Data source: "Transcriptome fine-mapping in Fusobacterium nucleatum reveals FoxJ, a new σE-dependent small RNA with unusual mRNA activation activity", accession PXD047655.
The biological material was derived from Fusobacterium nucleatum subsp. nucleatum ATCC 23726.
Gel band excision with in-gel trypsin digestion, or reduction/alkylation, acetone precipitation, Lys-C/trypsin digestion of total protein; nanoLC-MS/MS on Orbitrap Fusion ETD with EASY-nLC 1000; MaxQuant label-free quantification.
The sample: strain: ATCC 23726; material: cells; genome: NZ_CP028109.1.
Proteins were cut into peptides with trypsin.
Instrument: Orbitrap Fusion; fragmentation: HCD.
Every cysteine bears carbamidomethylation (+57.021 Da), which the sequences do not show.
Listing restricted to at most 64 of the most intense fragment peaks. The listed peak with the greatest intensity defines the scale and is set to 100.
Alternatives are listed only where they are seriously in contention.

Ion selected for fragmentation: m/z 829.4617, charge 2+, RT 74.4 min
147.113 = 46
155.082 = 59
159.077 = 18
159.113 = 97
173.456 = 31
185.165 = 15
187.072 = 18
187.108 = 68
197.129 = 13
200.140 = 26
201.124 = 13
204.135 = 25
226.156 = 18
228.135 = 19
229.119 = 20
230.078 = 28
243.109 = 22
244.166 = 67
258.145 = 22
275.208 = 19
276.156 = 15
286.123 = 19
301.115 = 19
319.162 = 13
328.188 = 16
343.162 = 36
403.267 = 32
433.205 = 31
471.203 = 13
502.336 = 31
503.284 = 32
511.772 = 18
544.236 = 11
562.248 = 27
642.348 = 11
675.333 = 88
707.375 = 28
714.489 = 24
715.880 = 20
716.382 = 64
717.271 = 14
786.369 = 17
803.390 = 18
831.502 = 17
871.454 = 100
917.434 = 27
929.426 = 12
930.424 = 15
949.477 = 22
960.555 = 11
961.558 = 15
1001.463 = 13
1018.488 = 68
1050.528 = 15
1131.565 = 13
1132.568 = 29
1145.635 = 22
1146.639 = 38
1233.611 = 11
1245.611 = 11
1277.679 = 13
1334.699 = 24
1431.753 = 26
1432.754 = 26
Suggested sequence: KVPGMGGAMDLVVGAKK (high, 90%)
Molecular formula: C72H128N20O20S2; Calculated mass: 1656.9055 Da; Mass error: +2.0 ppm; Share of listed intensity explained: 12%; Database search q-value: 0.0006; Organism: Fusobacterium nucleatum; Precursor neutral mass: 1656.909 Da; Stretches of unproven order: K1-V2, P3-M5, G6-A8, M9-D10, L11-V12, G14-A15
Fragment ions: y1 at 147.113, y2 at 275.208, y4 at 403.267, y5 at 502.336, y7 at 714.489, y15(2+) at 715.880, y9 at 960.555, y12 at 1145.635
Probably co-isolated: SVIDNLTNQGDNLEK (2+, m/z 830.42): b2 at 187.108, y2 at 276.156, y4 at 503.284, b6 at 642.348, y6 at 675.333, y7 at 803.390, y8 at 917.434, y9 at 1018.488, y10 at 1131.565, y11 at 1245.611